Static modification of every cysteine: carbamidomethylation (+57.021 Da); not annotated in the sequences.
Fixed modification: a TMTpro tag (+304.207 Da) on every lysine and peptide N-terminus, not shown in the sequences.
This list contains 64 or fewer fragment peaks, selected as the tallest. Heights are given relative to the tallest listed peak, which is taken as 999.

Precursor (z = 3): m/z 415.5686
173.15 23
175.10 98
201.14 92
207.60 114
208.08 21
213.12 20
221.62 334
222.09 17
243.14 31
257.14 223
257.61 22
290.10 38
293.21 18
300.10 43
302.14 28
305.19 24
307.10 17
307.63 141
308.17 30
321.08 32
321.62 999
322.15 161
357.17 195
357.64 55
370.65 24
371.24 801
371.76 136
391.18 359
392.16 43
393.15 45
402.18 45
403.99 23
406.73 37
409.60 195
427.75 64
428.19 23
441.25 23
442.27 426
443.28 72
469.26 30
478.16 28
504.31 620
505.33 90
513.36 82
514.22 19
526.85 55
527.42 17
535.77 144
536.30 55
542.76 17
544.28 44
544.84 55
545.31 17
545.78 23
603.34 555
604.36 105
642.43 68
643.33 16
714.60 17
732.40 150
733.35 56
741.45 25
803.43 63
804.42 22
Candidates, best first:
#1 HAEVLTDR (99%)
Mods: only the fixed ones
Elemental formula: C47[13C]7H90N14[15N]2O17
Precursor error: -0.5 ppm
Matched intensity: 77%
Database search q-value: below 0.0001
Observed mass: 1243.684 Da
Order not shown by the fragments: none
Assigned peaks: b3 2+ 321.62, b4 2+ 371.24, y4 504.31, y5 603.34, b1 442.27, y3 391.18, b1 2+ 221.62, b2 2+ 257.14, precursor-H2O 3+ 409.60, y6 732.40, b7 2+ 535.77, y5 iso1 604.36, y1 175.10, y4 iso1 505.33, b2 513.36, b1 iso1 443.28, b3 642.43, b5 2+ 427.75, y7 803.43, y6 iso1 733.35, y7 2+ 402.18, y3 iso1 392.16, y2 290.10, y5 2+ 302.14, b4 741.45, y7 iso1 804.42, b2 iso1 514.22, b3 iso1 643.33

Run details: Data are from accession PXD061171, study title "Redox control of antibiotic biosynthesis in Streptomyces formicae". Sample from Streptomyces formicae. Sample details: material: whole-cell biomass; medium: SFM agar; time: 5 days growth. Proteins were digested with trypsin. Which instrument and fragmentation? Orbitrap Eclipse and CID. Expect fragment mass errors of up to 0.5 m/z.